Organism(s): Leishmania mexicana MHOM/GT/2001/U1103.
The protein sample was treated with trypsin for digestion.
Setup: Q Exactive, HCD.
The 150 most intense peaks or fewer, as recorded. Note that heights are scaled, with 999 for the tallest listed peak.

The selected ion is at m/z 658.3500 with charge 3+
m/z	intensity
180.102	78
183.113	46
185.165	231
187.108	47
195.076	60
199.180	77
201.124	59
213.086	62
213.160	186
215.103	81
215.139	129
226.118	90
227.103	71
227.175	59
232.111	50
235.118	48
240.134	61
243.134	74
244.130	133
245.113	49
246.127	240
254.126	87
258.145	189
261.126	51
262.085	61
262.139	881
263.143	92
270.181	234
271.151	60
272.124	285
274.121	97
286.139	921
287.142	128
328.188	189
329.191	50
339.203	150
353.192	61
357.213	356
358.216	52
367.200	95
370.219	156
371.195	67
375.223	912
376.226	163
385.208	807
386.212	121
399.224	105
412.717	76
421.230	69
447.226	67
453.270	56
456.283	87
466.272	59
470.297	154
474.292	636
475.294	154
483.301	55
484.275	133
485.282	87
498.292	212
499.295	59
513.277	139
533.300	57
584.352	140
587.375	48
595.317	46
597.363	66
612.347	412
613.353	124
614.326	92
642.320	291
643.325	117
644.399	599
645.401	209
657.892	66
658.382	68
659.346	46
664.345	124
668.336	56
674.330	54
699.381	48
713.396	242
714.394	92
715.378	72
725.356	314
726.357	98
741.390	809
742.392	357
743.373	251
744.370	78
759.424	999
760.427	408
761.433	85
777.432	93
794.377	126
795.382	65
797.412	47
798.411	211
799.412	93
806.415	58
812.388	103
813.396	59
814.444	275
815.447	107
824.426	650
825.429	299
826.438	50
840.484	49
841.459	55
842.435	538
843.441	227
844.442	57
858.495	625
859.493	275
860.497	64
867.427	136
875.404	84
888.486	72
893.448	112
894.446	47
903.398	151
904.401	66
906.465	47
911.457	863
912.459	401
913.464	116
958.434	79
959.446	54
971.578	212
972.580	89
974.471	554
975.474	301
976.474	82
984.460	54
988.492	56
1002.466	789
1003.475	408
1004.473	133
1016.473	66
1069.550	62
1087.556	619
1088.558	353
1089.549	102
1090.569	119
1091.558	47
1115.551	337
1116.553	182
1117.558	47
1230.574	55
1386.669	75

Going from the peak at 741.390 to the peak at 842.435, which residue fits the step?
That is a gap of 101.045, so it matches threonine (T) (residue mass 101.048).

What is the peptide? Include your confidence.
  VGGRLEETC[Carbamidomethyl]LVDGIVLDK (confidence 99%)

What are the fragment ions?
185.165: int LV-CO
187.108: int VD-CO
213.160: int LV
215.103: int VD
215.139: int LE-CO
243.134: int LE
244.130: y2-H2O
245.113: y2-NH3
246.127: int C[Carbamidomethyl]L-CO
262.085: int TC[Carbamidomethyl]
262.139: y2
263.143: y2 M+1
270.181: int GIV
271.151: int GGR
272.124: int VDG
274.121: int C[Carbamidomethyl]L
286.139: int DGI
287.142: int DGI M+1
328.188: int LVD
329.191: int LVD M+1
353.192: b4-NH3
357.213: y3-H2O
358.216: y3-H2O M+1
370.219: b4
371.195: b7++
375.223: y3
376.226: y3 M+1
385.208: int LVDG
386.212: int LVDG M+1
412.717: b8-H2O++
456.283: y4-H2O
466.272: b5-NH3
474.292: y4
475.294: y4 M+1
483.301: b5
584.352: a6
587.375: y5
595.317: b6-NH3
612.347: b6
613.353: b6 M+1
644.399: y6
645.401: y6 M+1
713.396: a7
714.394: a7 M+1
741.390: b7
742.392: b7 M+1
759.424: y7
760.427: y7 M+1
761.433: y7 M+2
814.444: a8
815.447: a8 M+1
824.426: b8-H2O
825.429: b8-H2O M+1
826.438: b8-H2O M+2
840.484: y8-H2O
841.459: y8-NH3
842.435: b8
843.441: b8 M+1
844.442: b8 M+2
858.495: y8
859.493: y8 M+1
860.497: y8 M+2
971.578: y9
972.580: y9 M+1
974.471: a9
975.474: a9 M+1
976.474: a9 M+2
984.460: b9-H2O
1002.466: b9
1003.475: b9 M+1
1004.473: b9 M+2
1087.556: a10
1088.558: a10 M+1
1115.551: b10
1116.553: b10 M+1
1117.558: b10 M+2
1386.669: b13